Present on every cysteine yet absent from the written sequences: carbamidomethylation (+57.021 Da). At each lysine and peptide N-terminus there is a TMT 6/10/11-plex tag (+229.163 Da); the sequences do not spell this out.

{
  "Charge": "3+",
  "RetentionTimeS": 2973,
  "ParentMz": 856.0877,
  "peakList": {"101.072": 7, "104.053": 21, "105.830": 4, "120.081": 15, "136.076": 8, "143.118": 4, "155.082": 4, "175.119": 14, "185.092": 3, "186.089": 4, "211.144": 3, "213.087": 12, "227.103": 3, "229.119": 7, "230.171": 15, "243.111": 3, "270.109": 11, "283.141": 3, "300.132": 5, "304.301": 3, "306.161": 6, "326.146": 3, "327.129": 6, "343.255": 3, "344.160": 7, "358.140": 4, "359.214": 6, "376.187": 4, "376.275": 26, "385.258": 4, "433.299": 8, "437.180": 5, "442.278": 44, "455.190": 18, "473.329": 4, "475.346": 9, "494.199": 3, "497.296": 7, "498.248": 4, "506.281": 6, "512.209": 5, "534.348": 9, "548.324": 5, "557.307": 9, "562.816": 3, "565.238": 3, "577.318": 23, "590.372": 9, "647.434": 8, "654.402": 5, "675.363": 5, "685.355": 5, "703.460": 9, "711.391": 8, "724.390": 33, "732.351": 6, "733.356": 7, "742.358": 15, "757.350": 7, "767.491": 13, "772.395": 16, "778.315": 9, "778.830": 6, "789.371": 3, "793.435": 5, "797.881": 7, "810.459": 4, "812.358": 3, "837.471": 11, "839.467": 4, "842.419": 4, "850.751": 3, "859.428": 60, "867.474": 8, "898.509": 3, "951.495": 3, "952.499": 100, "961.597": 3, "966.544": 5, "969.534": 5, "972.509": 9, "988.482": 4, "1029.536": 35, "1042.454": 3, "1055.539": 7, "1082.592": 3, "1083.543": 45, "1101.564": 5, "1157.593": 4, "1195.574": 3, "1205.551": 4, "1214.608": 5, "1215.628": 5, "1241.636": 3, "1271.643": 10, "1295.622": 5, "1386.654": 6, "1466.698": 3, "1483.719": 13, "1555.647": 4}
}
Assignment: EFAFLDMPDGGQGISSQDGPLR
Match confidence: 0.99
Mods: only the fixed ones; Molecular formula: C109[13C]4H173N28[15N]O37S; Matched intensity: 67%; Source protein: Gasdermin E (Gsdme, F1MAG0); Organism: Rattus norvegicus
Peak annotations: y(1) at 175.119, y(3) at 385.258, y(4) at 442.278, y(5) at 557.307, y(6) at 685.355, y(7) at 772.395, y(8) at 859.428, y(9) at 972.509, y(10) at 1029.536, y(11) at 1157.593, y(12) at 1214.608, y(13) at 1271.643, y(14) at 1386.654, y(15) at 1483.719, y(15)(2+) at 742.358, b(1) at 359.214, b(2) at 506.281, b(3) at 577.318, b(4) at 724.390, b(5) at 837.471, b(6) at 952.499, b(7) at 1083.543, b(9) at 1295.622, y(15)-NH3 at 1466.698, y(15)-H2O(2+) at 733.356, a(7) at 1055.539, int GP at 155.082, int PD-CO at 185.092, int GQ at 186.089, int PL at 211.144, int PD at 213.087, int LD at 229.119, int GGQ at 243.111, int PDG at 270.109, int GGQG at 300.132, int PDGG at 327.129, int FLD at 376.187, int PDGGQ at 455.190, int PDGGQG at 512.209, imm. Q at 101.072, imm. M at 104.053, imm. F at 120.081, intact tag at 230.171

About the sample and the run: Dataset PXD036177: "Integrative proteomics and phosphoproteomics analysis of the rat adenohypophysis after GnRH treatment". Origin (species): Rattus norvegicus. Sample details: material: adenohypophysis; multiplexed conditions: negative control and GnRH (gonadorelin) treated. Digest: trypsin. For these measurements the instrument was Q Exactive HF and fragmentation was done by HCD.